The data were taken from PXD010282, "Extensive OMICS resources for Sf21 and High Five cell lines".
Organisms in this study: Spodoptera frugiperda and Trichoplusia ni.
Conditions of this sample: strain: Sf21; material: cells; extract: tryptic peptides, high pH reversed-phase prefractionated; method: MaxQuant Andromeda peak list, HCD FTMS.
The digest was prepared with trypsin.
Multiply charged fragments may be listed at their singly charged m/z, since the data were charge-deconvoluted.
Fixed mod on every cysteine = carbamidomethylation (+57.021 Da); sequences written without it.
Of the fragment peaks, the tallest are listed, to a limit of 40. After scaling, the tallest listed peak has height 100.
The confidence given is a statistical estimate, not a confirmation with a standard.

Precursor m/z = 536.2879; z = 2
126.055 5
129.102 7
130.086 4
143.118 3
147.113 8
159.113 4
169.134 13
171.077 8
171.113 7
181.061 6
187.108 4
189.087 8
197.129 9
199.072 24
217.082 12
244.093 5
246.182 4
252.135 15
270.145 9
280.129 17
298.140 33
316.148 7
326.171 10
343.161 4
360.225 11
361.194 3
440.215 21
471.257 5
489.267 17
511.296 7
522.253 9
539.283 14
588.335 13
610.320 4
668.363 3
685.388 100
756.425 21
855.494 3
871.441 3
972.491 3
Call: ESVAPVENVK, probability 0.99
Theoretical neutral mass: 1070.5608 Da; Intensity explained: 81%; Bond coverage: 8 of 9; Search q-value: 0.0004; Protein match: Aminoacyl tRNA synthase complex-interacting multifunctional protein 1 (LOC118276250, A0A2H1VUF5); Residues: 88-97; Order taken from the database: E1-S2
Fragment assignments: 147.11 is y1+; 246.18 is y2+; 360.23 is y3+; 489.27 is y4+; 588.34 is y5+; 685.39 is y6+; 756.43 is y7+; 855.49 is y8+; 217.08 is b2+; 316.15 is b3+; 129.10 is y1-H2O+; 130.09 is y1-NH3+; 471.26 is y4-H2O+; 668.36 is y6-NH3+; 199.07 is b2-H2O+; 298.14 is b3-H2O+; 189.09 is a2+; 143.12 is int. VA-CO; 159.11 is int. SV-CO; 169.13 is int. PV-CO; 171.11 is int. VA; 187.11 is int. SV; 197.13 is int. PV; 244.09 is int. EN; 326.17 is int. PVE; 343.16 is int. VEN; 440.22 is int. PVEN; 539.28 is int. PVENV